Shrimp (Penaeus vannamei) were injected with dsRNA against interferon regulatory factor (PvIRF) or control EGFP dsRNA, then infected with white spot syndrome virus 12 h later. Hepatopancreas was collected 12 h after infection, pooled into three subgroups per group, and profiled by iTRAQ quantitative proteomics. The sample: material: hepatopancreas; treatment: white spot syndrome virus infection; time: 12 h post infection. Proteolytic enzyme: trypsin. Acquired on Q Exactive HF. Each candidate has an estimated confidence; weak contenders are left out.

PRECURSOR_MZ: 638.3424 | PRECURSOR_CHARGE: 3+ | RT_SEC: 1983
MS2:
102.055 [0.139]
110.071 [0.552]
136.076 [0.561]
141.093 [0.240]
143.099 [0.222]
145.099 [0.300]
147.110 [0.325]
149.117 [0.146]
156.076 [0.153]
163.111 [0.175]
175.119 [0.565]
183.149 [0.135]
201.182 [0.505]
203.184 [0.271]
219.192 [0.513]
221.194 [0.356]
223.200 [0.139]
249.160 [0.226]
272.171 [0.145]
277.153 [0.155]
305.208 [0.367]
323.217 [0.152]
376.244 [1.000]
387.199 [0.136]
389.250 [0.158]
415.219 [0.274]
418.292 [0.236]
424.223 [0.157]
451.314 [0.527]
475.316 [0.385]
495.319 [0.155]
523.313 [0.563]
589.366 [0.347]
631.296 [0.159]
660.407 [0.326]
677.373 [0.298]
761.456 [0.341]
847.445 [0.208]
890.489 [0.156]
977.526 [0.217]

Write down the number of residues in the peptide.
16 residues in total.

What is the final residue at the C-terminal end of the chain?
Arginine, symbol R.

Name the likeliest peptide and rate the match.
[+304.2054]-AVSDTSASETASITIR (0.99)

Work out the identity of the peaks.
102.06 is imm E; 175.12 is y(1); 376.24 is b(1); 389.25 is y(3); 475.32 is b(2); 589.37 is y(5); 660.41 is y(6); 677.37 is b(4); 761.46 is y(7); 847.45 is b(6)-H2O; 890.49 is y(8); 977.53 is y(9)